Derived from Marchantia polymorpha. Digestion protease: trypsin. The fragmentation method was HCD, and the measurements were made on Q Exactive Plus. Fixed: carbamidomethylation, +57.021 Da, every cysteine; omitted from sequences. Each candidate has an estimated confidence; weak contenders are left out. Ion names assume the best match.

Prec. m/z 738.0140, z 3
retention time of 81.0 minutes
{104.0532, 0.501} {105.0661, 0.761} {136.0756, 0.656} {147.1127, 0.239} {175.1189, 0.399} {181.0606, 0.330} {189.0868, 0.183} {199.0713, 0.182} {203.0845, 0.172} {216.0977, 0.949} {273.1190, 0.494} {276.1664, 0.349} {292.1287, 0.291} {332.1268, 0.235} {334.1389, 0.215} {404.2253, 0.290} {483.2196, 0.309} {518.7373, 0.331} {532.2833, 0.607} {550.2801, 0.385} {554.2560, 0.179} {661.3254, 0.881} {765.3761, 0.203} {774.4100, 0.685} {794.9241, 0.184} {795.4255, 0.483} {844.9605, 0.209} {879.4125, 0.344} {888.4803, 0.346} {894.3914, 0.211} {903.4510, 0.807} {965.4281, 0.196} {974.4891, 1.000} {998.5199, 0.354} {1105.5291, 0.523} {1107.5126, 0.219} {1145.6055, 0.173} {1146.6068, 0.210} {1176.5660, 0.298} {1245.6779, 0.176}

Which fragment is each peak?
y1 +R (175.12), y2 +T (276.17), y3 +Q (404.23), y4 +Q (532.28), y5 +E (661.33), y6 +L (774.41), y7 +E (903.45), y8 +A (974.49), y9 +M (1105.53), y10 +A (1176.57), b2 +ST (189.09), b10 (894.39), b11 +A (965.43), b13 +AA (1107.51), b3-H2O (334.14), internal AM (203.08), internal ASG (216.10), internal SGAG (273.12), internal YQ (292.13), internal MAE (332.13), Imm-M (104.05), Imm-Y (136.08)

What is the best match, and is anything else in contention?
  STYQAASGAGAAAMAELEQQTR (confident)

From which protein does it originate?
aspartate-semialdehyde dehydrogenase (AXG93_369s1070, A0A176VTS1), residues 316 to 337 (shared; other genes: 1).

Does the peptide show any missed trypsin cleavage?
There are none.

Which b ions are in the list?
b2, b10, b11 and b13.

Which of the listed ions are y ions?
y1, y2, y3, y4, y5, y6, y7, y8, y9 and y10.